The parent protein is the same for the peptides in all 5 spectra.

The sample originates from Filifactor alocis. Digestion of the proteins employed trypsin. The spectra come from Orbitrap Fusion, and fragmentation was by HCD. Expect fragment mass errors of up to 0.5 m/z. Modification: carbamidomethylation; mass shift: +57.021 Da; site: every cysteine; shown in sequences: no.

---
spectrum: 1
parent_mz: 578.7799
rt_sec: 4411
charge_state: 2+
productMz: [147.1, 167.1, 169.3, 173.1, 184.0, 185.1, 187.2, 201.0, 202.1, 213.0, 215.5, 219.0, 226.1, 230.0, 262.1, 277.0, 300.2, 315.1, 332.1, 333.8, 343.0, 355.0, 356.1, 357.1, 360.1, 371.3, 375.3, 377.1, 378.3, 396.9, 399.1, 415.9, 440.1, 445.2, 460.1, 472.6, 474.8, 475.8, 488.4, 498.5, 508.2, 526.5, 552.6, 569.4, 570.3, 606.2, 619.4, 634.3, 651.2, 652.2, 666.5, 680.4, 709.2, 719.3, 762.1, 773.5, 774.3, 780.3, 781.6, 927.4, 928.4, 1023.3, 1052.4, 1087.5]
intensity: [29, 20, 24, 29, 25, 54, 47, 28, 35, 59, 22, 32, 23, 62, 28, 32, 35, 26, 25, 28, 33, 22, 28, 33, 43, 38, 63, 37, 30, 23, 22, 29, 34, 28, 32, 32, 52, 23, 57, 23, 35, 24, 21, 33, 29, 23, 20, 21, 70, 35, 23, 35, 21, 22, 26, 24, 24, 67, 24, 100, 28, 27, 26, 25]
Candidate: NDFEYLLDK
Confidence: 0.99
Matched peaks:
ion	m/z
y(1)	147.1
y(2)	262.1
y(3)	375.3
y(4)	488.4
y(5)	651.2
y(6)	780.3
y(7)	927.4
b(2)	230.0
b(3)	377.1
y(5)-NH3	634.3
b(2)-NH3	213.0
b(3)-NH3	360.1
a(2)	202.1
precursor-H2O++	569.4
y(5) isotope	652.2
y(7) isotope	928.4

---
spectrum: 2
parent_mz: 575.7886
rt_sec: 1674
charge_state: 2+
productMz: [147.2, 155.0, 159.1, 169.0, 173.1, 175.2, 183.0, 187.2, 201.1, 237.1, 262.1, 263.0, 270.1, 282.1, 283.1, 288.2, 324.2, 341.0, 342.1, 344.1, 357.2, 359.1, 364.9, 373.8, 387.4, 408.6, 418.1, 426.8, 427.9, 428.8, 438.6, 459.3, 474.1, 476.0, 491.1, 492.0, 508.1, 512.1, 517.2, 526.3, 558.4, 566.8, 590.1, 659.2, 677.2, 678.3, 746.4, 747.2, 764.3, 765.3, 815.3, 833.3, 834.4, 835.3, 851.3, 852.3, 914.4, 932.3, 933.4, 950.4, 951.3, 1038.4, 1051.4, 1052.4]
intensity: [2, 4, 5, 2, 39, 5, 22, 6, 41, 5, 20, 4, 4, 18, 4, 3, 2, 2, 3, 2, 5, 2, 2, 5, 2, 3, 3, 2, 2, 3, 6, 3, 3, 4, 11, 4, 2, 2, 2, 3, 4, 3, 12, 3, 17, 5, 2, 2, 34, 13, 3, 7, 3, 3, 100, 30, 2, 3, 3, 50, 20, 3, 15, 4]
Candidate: VTVSSSVNDSR
Confidence: 0.99
Matched peaks:
ion	m/z
y(1)	175.2
y(2)	262.1
y(4)	491.1
y(5)	590.1
y(6)	677.2
y(7)	764.3
y(8)	851.3
y(9)	950.4
y(10)	1051.4
y(10)++	526.3
b(2)	201.1
y(6)-H2O	659.2
y(8)-H2O	833.3
y(9)-H2O	932.3
y(9)-NH3	933.4
b(2)-H2O	183.0
b(3)-H2O	282.1
a(2)	173.1
precursor-H2O++	566.8
y(4) isotope	492.0
y(6) isotope	678.3
y(7) isotope	765.3
y(8) isotope	852.3
y(9) isotope	951.3
y(10) isotope	1052.4

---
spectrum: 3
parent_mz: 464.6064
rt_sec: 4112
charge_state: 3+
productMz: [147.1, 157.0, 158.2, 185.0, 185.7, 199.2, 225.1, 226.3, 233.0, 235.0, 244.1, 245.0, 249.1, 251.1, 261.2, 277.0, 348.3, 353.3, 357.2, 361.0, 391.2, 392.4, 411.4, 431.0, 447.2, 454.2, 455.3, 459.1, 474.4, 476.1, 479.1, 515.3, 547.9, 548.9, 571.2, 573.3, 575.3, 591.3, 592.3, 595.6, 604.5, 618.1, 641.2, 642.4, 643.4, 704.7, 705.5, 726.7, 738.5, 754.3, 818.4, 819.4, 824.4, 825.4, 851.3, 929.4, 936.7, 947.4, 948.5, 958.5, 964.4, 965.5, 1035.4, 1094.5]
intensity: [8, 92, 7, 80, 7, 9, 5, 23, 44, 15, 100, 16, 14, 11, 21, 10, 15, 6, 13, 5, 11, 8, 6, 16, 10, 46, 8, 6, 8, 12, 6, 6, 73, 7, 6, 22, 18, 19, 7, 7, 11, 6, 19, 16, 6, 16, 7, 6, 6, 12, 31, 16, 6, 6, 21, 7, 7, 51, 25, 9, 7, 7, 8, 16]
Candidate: LALFENIHPIPK
Confidence: 0.99
Matched peaks:
ion	m/z
y(1)	147.1
y(2)	244.1
y(3)	357.2
y(4)	454.2
y(5)	591.3
y(7)	818.4
y(8)	947.4
y(8)++	474.4
y(9)	1094.5
y(9)++	547.9
y(10)++	604.5
b(2)	185.0
b(9)	1035.4
b(10)++	575.3
y(5)-H2O	573.3
y(8)-H2O	929.4
a(2)	157.0
y(4) isotope	455.3
y(5) isotope	592.3
y(7) isotope	819.4
y(8) isotope	948.5

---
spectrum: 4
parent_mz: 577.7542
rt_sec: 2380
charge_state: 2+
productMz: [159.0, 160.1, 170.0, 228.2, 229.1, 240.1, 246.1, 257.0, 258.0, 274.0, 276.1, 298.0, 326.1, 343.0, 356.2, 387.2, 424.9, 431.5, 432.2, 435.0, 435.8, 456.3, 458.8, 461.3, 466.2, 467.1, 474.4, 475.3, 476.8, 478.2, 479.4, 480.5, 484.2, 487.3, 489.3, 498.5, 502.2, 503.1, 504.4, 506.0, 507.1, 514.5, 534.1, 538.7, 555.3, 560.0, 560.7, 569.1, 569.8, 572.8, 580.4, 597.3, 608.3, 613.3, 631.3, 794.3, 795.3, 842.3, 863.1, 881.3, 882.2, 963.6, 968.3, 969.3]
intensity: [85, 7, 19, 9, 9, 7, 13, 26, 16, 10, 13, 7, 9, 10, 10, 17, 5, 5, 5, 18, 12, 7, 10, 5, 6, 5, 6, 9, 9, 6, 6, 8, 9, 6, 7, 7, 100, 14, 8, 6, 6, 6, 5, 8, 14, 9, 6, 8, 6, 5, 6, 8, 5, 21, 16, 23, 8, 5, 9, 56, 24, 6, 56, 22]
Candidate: WSSYEPEEK
Confidence: 0.99
Matched peaks:
ion	m/z
y(2)	276.1
y(4)	502.2
y(5)	631.3
y(6)	794.3
y(7)	881.3
y(8)	968.3
b(2)	274.0
y(3)-H2O	387.2
y(4)-H2O	484.2
b(4)-NH3	507.1
a(2)	246.1
y(4) isotope	503.1
y(6) isotope	795.3
y(7) isotope	882.2
y(8) isotope	969.3

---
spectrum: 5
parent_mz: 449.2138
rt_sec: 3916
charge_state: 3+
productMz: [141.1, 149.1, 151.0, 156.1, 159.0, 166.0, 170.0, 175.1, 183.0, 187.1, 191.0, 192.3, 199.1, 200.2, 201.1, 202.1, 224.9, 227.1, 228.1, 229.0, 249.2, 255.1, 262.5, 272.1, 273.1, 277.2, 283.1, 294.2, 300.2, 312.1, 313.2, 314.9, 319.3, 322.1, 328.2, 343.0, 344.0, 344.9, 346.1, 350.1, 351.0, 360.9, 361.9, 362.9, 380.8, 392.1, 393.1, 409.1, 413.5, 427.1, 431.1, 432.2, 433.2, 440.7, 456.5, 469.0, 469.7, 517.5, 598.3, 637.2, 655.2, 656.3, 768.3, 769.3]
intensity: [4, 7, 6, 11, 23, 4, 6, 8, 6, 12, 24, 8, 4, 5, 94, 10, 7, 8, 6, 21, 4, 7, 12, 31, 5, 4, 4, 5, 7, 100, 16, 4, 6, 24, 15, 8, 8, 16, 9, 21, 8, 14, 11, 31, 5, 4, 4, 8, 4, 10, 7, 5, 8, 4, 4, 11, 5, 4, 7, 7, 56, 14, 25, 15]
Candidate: DLYWIGGNDHR
Confidence: 0.99
Matched peaks:
ion	m/z
y(1)	175.1
y(2)	312.1
y(3)	427.1
y(5)	598.3
y(6)	655.2
y(6)++	328.2
y(7)	768.3
b(2)	229.0
b(3)	392.1
y(3)-H2O	409.1
y(6)-H2O	637.2
a(2)	201.1
imm. W	159.0
y(6) isotope	656.3
y(7) isotope	769.3

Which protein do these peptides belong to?
Metallo-beta-lactamase domain protein (HMPREF0389_01463, D6GTM5).

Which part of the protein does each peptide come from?
DLYWIGGNDHR (10-20), LALFENIHPIPK (21-32), NDFEYLLDK (235-243), WSSYEPEEK (247-255), VTVSSSVNDSR (376-386).

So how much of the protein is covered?
Together they cover 52 out of 403 residues (13%).